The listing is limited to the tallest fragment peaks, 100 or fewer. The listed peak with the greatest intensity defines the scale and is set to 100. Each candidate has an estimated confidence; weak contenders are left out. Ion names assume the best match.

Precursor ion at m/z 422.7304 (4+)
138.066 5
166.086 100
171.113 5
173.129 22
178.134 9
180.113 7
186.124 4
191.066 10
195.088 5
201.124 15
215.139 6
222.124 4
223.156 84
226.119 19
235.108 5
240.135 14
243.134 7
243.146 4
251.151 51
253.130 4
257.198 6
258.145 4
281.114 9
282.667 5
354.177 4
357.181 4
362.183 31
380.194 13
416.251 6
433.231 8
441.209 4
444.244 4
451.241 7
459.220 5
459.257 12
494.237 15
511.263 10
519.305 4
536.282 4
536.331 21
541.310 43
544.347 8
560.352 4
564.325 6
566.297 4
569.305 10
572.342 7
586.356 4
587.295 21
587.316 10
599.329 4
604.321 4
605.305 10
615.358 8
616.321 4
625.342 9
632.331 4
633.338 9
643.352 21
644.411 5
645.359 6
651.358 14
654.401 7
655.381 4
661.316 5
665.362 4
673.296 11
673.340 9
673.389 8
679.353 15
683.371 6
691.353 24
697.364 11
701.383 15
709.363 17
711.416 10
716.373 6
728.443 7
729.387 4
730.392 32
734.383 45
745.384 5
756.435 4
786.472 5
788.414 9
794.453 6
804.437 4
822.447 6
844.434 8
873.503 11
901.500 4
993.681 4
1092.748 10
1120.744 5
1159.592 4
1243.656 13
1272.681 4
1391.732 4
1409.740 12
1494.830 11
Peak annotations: 166.086 y1, 223.156 a2, 251.151 b2, 362.183 b3-H2O, 380.194 b3, 444.244 internal KSDI, 459.220 internal ENKS, 459.257 internal KKSD, 494.237 b4, 604.321 b5-H2O, 605.305 b5-NH3, 691.353 b6-H2O, 709.363 b6, 794.453 a7, 804.437 b7-H2O, 822.447 b7, 1391.732 b12-H2O, 1409.740 b12
Candidate: HIENKSIEKKSDIF
Estimated probability: 0.99
PTMs: none
Chemical formula: C75H122N20O24
Calculated monoisotopic mass: 1686.8941 Da
Precursor error: -0.9 ppm
Backbone bonds with an ion: 7 of 13
Species: Caenorhabditis elegans
Observed mass: 1686.892 Da
Specificity: one end was not made by the enzyme

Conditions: The specimen is from Caenorhabditis elegans. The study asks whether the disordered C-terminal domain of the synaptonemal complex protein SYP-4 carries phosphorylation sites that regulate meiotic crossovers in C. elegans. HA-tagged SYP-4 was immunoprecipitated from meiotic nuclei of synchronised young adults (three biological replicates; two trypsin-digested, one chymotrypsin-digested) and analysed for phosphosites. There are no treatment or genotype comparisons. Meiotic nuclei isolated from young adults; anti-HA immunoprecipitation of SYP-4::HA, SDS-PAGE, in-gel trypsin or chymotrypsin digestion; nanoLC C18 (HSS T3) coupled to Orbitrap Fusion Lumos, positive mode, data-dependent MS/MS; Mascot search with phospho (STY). Sample conditions: strain: syp-4::ha(ie29); gfp::cosa-1(meIs8); genotype: HA-tagged SYP-4, GFP-tagged COSA-1; material: meiotic nuclei from germline; time: young adult (48 hours after L1); medium: peptone-enriched nematode growth medium with E. coli OP50; treatment: bait: anti-HA antibody (SYP-4::HA); extract: anti-HA immunoprecipitation, in-gel digestion. Digestion protease: chymotrypsin.